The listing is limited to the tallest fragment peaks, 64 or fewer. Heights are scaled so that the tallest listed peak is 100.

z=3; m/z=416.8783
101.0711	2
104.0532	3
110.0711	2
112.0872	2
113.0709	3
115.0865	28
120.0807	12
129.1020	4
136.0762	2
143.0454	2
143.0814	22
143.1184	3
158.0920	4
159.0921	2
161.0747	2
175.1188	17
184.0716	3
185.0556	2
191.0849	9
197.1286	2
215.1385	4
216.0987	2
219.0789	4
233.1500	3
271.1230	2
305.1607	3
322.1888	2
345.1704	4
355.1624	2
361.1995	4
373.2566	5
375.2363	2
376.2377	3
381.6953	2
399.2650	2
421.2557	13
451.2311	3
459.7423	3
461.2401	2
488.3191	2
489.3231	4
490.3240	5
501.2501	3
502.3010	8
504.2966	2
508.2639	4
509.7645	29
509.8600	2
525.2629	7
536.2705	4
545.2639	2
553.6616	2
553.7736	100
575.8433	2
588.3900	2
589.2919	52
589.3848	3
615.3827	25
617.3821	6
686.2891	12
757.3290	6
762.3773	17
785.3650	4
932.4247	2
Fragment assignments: 104.0532 -> immonium M, 112.0872 -> immonium R-NH3, 115.0865 -> a2, 120.0807 -> immonium F, 143.0814 -> b2, 158.0920 -> y1-NH3, 175.1188 -> y1, 305.1607 -> y2-NH3, 322.1888 -> y2, 345.1704 -> int. GMR, 381.6953 -> y6++, 421.2557 -> y3, 451.2311 -> y7-NH3++, 459.7423 -> y7++, 525.2629 -> y8++, 545.2639 -> y9-NH3++, 553.7736 -> y9++, 589.2919 -> y10++, 762.3773 -> y6
Candidate: AAGMRPEDVFR, high, 99%
Chemical formula: C53H85N17O16S
Monoisotopic mass: 1247.6081 Da
Share of listed intensity explained: 60%
Bond coverage: 8 of 10
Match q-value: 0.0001
Species: Akkermansia muciniphila
Measured neutral mass: 1247.613 Da

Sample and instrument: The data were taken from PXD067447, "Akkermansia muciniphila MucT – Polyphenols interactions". In terms of species, the sample is from Akkermansia muciniphila ATCC BAA-835. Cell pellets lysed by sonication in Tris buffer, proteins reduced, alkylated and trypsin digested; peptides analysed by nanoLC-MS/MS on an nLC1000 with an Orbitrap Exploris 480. Recorded for this sample: strain: MucT (ATCC BAA-835); material: cells; medium: basal medium; treatment: vehicle control; time: 12 h. The protease used was trypsin. Spectra from Orbitrap Exploris 480, fragmentation method HCD.